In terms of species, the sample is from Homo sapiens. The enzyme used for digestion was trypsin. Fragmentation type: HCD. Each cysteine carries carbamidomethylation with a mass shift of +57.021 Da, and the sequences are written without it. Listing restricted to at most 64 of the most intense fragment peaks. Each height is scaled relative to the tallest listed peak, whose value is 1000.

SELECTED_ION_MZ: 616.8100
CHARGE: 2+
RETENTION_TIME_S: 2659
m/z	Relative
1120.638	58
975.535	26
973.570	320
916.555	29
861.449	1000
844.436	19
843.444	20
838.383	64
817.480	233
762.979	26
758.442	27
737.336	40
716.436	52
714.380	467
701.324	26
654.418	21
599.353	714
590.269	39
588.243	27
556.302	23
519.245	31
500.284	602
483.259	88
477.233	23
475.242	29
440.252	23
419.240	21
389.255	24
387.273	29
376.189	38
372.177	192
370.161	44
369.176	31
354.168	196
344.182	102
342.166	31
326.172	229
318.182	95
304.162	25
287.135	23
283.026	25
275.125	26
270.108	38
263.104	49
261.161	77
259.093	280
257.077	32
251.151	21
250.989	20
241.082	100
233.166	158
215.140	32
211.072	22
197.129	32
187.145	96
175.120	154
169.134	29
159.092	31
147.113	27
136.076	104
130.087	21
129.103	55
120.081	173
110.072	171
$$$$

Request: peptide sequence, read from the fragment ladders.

A precursor at m/z 616.8100 with charge 2+ means a neutral mass of 1231.605 Da.

Reading from the C-terminal end, the y series starts at water plus a proton (19.018):
y1 175.120: +156.102 = R
y2 304.162: +129.042 = E
y4 500.284: +196.122 = tentatively P + V, order unknown
y5 599.353: +99.069 = V
y6 714.380: +115.027 = D
y7 861.449: +147.069 = F
Mass difference, last y ion to MH+: 371.16 = a gap, not read here

b ladder, read from the N-terminal end, beginning with a proton (1.007):
b2 259.093: +258.086 = possibly E + E
b3 372.177: +113.084 = L/I
b4 519.245: +147.068 = F

Partial sequence: {258.086}LFDV{196.122}ER. Any L could be I.

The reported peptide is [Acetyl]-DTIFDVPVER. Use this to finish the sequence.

[Acetyl]-DT weighs 258.085, for the gap of 258.086.
PV weighs 196.121, for the gap of 196.122.
Total: 1231.608 Da calculated, 1231.605 Da from the precursor.

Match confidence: 99%
Peak identities: 175.120 y1 | 304.162 y2 | 500.284 y4 | 599.353 y5 | 714.380 y6 | 861.449 y7 | 259.093 b2 | 372.177 b3 | 519.245 b4 | 287.135 y2-NH3 | 483.259 y4-NH3 | 843.444 y7-H2O | 241.082 b2-H2O | 354.168 b3-H2O | 344.182 a3 | 169.134 internal-VP-CO | 187.145 internal-TI-CO | 197.129 internal-VP | 215.140 internal-TI | 233.166 internal-IF-CO | 261.161 internal-IF | 263.104 internal-FD | 326.172 internal-PVE | 376.189 internal-IFD | 477.233 internal-TIFD | 120.081 F immonium